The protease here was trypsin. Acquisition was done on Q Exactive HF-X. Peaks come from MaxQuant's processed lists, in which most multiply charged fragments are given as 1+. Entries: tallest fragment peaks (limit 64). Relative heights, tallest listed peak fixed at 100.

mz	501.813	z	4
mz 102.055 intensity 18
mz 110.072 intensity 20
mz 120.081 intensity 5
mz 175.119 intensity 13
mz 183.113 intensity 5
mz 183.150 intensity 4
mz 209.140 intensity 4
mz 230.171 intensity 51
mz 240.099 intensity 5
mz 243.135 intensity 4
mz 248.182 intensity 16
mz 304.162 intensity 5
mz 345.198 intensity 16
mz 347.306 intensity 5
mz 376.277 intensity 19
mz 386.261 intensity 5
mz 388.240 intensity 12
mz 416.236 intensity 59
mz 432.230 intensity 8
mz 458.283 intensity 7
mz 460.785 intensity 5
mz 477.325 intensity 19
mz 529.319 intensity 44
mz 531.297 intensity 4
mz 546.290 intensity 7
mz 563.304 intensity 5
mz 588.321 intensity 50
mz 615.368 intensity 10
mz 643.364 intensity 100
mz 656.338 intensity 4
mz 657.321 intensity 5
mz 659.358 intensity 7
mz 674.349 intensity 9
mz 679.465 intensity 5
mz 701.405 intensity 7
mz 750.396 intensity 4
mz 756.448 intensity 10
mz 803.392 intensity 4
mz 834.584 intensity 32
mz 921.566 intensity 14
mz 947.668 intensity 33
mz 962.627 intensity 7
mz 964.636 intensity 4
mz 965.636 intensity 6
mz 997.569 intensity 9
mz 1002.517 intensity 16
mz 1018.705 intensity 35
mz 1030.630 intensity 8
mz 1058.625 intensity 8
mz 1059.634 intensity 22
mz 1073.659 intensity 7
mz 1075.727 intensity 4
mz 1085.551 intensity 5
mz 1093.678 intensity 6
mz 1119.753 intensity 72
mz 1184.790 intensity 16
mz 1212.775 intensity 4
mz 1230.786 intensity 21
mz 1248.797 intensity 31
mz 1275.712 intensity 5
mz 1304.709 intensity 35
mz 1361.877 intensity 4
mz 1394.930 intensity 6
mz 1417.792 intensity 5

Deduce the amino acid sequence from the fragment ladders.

Precursor m/z = 501.813, charge = 4+, neutral mass = 2003.223 Da.

y ladder from the C-terminus, baseline water + proton = 19.018:
y1 376.277: +357.259 = K(+229.16)
y2 477.325: +101.048 = T
y3 834.584: +357.259 = K(+229.16)
y4 947.668: +113.084 = L/I
y5 1018.705: +71.037 = A
y6 1119.753: +101.048 = T
y7 1248.797: +129.044 = E
y8 1361.877: +113.080 = L/I
Between the last y ion and the whole peptide (MH+): 642.35 = a stretch of undetermined residues

The b ions, taken from the N-terminus, build up from a proton (1.007):
b1 345.198: +344.191 = D with the terminal +229.16
b2 416.236: +71.038 = A
b3 529.319: +113.083 = L/I
b4 643.364: +114.045 = N
b5 756.448: +113.084 = L/I

This spectrum was matched to (tmt)-DALNIETAIK(tmt)TK(tmt), which has a computed mass of 2003.224 Da. Note that the steps do not separate L from I.

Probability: 0.99
Peaks accounted for: 376.28 y1, 477.33 y2, 834.58 y3, 947.67 y4, 1018.71 y5, 1119.75 y6, 1248.80 y7, 1361.88 y8, 345.20 b1, 416.24 b2, 529.32 b3, 643.36 b4, 756.45 b5, 1230.79 y7-18, 388.24 a2, 615.37 a4, 243.14 internal IE, 102.06 immonium E, 230.17 whole tag